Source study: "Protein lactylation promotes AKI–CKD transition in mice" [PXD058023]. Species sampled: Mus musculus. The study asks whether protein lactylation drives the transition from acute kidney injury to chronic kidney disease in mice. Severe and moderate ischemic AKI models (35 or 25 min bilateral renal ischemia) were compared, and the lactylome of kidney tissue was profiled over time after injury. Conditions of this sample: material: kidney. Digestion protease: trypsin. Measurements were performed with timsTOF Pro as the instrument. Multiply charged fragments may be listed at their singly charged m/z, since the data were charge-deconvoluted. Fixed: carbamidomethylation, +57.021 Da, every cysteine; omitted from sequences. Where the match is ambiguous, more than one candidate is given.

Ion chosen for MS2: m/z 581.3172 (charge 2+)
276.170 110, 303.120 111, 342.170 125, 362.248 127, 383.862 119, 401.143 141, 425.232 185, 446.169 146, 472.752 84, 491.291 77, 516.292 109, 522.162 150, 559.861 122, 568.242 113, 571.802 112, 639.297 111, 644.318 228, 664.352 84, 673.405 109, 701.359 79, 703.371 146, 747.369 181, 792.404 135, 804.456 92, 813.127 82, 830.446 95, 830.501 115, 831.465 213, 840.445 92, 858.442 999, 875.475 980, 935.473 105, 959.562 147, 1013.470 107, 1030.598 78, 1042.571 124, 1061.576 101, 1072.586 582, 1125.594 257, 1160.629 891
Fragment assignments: 276.170 -> y(2), 446.169 -> b(4), 959.562 -> y(7), 1030.598 -> y(8)
Top hit: MAENIK(hib)LTR [possible]
Precursor neutral mass: 1160.620 Da